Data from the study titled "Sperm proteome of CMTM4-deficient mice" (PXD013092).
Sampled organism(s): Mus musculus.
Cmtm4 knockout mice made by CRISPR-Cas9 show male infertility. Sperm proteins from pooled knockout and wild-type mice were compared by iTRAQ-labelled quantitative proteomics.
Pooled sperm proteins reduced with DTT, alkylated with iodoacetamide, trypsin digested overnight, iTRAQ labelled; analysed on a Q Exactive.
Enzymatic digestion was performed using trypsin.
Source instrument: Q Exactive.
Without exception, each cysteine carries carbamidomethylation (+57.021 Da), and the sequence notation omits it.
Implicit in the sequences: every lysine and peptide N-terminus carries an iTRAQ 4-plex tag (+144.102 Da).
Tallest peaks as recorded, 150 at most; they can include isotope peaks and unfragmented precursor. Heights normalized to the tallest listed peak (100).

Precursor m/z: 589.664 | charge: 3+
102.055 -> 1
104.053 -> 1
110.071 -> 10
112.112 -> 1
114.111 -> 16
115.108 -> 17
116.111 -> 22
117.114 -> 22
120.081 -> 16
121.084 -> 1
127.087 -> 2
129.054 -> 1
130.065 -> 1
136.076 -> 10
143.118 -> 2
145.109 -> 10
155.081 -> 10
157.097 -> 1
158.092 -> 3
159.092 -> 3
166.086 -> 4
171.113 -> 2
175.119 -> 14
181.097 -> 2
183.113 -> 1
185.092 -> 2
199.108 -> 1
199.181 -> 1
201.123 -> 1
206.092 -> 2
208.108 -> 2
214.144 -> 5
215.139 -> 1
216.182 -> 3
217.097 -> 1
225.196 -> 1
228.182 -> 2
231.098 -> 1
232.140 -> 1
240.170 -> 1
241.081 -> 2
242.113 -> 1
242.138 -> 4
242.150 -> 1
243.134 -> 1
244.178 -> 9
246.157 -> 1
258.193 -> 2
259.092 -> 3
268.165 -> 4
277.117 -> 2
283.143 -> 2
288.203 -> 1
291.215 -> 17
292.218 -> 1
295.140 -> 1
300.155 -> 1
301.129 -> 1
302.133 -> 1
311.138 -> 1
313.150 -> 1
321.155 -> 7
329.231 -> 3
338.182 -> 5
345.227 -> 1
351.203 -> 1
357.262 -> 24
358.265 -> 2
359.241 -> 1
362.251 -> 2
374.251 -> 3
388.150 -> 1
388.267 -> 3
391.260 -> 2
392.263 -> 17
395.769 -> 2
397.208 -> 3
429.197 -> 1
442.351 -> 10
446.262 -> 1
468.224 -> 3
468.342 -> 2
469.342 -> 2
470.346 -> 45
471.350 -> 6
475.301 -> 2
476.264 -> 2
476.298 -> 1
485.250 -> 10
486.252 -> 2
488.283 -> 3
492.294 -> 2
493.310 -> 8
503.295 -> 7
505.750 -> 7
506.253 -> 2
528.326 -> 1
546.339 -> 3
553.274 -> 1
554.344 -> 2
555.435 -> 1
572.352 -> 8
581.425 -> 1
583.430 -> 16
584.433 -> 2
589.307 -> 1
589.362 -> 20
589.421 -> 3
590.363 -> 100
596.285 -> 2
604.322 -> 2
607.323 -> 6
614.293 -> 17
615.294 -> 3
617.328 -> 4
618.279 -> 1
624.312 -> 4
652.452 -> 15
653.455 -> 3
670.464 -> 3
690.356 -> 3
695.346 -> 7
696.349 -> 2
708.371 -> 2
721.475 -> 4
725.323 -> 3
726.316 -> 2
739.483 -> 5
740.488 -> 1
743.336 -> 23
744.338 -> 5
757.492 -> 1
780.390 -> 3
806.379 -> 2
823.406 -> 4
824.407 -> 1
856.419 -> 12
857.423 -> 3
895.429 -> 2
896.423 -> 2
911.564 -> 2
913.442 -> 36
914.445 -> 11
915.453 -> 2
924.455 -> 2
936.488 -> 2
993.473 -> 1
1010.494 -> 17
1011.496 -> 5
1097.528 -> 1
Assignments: 102.055 = imm(E), 114.111 = tag reporter, 115.108 = tag reporter, 116.111 = tag reporter, 117.114 = tag reporter, 120.081 = imm(F), 121.084 = imm(F)+i, 127.087 = PG-CO internal, 136.076 = imm(Y), 143.118 = GL-CO internal, 145.109 = cleaved tag, 155.081 = PG internal, 157.097 = SP-CO internal, 158.092 = y1-NH3, 171.113 = GL internal, 175.119 = y1, 183.113 = LS-H2O internal, 185.092 = SP internal, 201.123 = LS internal, 215.139 = LE-CO internal, 216.182 = a1, 231.098 = EE-CO internal, 241.081 = EE-H2O internal, 242.113 = SPG internal, 243.134 = LE internal, 244.178 = b1, 259.092 = EE internal, 268.165 = PGL internal, 277.117 = EF internal, 283.143 = FY-CO internal, 300.155 = GLE internal, 311.138 = FY internal, 321.155 = y2-NH3, 338.182 = y2, 357.262 = b2, 358.265 = b2+i, 397.208 = PGLE internal, 429.197 = GLEE internal, 442.351 = a3, 468.224 = y3-NH3, 470.346 = b3, 471.350 = b3+i, 485.250 = y3, 486.252 = y3+i, 505.750 = y8^2, 506.253 = y8^2+i, 555.435 = a4, 583.430 = b4, 584.433 = b4+i, 596.285 = y4-H2O, 614.293 = y4, 615.294 = y4+i, 652.452 = b5-H2O, 653.455 = b5-H2O+i, 670.464 = b5, 725.323 = y5-H2O, 726.316 = y5-NH3, 739.483 = b6-H2O, 740.488 = b6-H2O+i, 743.336 = y5, 744.338 = y5+i, 757.492 = b6, 856.419 = y6, 857.423 = y6+i, 895.429 = y7-H2O, 911.564 = b8, 913.442 = y7, 914.445 = y7+i, 915.453 = y7+2i, 993.473 = y8-NH3, 1010.494 = y8, 1011.496 = y8+i, 1097.528 = y9
Suggested sequence: VLLLSSPGLEEFYR, 0.99
Modified residues: only the fixed ones
Formula: C80[13C]3H131N18[15N]O23
Theoretical neutral mass: 1765.9736 Da
Matched intensity: 60%
Bond coverage: 13 of 13
Protein: Cell cycle and apoptosis regulator protein 2 (Ccar2, Q8VDP4)
Position in protein: 310-323
Order taken from the database: none